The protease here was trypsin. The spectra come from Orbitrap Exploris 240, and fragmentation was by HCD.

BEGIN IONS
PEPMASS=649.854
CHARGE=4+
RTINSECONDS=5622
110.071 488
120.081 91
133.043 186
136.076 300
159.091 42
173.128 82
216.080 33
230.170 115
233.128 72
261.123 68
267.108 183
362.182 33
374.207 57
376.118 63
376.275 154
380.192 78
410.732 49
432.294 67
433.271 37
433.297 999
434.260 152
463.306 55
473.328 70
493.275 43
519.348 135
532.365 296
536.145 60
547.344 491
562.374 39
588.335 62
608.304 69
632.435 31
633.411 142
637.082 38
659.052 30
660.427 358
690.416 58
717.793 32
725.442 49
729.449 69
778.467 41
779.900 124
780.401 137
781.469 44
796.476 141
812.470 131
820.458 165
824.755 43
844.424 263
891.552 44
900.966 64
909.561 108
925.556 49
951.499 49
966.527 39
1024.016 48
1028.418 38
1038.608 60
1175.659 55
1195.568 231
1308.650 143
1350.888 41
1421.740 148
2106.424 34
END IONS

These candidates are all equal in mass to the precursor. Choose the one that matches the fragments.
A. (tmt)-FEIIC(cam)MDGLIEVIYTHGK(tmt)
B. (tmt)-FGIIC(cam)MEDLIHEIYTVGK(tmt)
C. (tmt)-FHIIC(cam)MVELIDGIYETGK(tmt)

Candidate B, (tmt)-FGIIC(cam)MEDLIHEIYTVGK(tmt).

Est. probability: 99%
Fragment matches: imm(H) (110.071), imm(F) (120.081), imm(C(cam)) (133.043), imm(Y) (136.076), whole tag (230.170), internal HE (267.108), internal IHE-H2O (362.182), internal MED (376.118), y1 (376.275), internal IHE (380.192), y2 (433.297), b2 (434.260), internal LIHE (493.275), a3 (519.348), y3 (532.365), internal C(cam)MED (536.145), b3 (547.344), y8 2+ (588.335), a4 (632.435), y4 (633.411), b4 (660.427), y5-H2O (778.467), b11 2+ (779.900), b11 2+ isotope (780.401), y5 (796.476), b5 (820.458), b12 2+ (844.424), y6-H2O (891.552), b13 2+ (900.966), y6 (909.561), b6 (951.499), b15-H2O 2+ (1024.016), y7 (1038.608), y8 (1175.659), b8 (1195.568), b9 (1308.650), b10 (1421.740)